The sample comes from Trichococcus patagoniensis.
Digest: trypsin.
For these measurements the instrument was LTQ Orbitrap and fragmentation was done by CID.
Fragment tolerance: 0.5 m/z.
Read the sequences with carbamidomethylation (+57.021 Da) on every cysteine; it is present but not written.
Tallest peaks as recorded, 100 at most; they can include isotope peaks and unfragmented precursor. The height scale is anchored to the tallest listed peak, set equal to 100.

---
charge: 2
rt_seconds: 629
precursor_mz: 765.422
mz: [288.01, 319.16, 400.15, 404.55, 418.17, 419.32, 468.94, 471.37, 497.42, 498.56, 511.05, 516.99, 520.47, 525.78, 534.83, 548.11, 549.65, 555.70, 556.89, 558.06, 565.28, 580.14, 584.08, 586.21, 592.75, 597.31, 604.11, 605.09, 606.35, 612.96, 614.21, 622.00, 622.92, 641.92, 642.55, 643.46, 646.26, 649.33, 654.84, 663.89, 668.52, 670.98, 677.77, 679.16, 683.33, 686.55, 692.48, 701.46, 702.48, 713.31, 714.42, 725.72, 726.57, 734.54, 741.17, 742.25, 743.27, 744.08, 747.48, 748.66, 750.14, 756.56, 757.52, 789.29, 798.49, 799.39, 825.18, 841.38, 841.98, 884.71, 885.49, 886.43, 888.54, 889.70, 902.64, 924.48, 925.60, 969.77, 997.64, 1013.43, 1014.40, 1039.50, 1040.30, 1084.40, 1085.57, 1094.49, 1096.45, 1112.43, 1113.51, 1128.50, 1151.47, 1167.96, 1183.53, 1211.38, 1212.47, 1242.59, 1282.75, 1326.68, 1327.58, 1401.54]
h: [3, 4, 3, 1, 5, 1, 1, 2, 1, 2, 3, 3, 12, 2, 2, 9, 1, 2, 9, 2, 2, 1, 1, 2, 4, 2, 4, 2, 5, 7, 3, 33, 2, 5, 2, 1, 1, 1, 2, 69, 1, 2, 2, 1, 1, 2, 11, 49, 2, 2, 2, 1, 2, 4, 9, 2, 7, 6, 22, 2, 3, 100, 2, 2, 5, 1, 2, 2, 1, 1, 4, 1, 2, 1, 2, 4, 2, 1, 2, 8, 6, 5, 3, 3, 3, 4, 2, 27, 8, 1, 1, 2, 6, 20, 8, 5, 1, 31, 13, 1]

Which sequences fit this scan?
TGEPTRVGSKVVDGK 99%

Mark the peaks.
756.56 → parent-H2O(2+)
663.89 → b13(2+)
622.00 → y12(2+)
1326.68 → b13
1112.43 → b11
1211.38 → b12
1327.58 → b13 iso1
692.48 → b14(2+)
741.17 → b7
556.89 → b11(2+)
1013.43 → b10
1113.51 → b11 iso1
1212.47 → b12 iso1
1014.40 → b10 iso1
1183.53 → a12
418.17 → y4
1242.59 → y12
1094.49 → b11-H2O
319.16 → y3
516.99 → y5
400.15 → y4-H2O
288.01 → b3
614.21 → a6
888.54 → y9
789.29 → y8
742.25 → b7 iso1
419.32 → y4 iso1
889.70 → y9 iso1

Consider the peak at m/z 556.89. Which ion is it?
The peak at m/z 556.89 is assigned to b11(2+), which represents the first 11 residues (TGEPTRVGSKV), charge 2+.

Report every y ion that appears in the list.
y3, y4, y5, y8, y9 and y12.

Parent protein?
Large ribosomal subunit protein uL24 (rplX, A0A2T5IP82), residues 75 to 89.

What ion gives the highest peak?
The identity of the m/z 756.56 peak is parent-H2O(2+): the whole peptide after loss of water.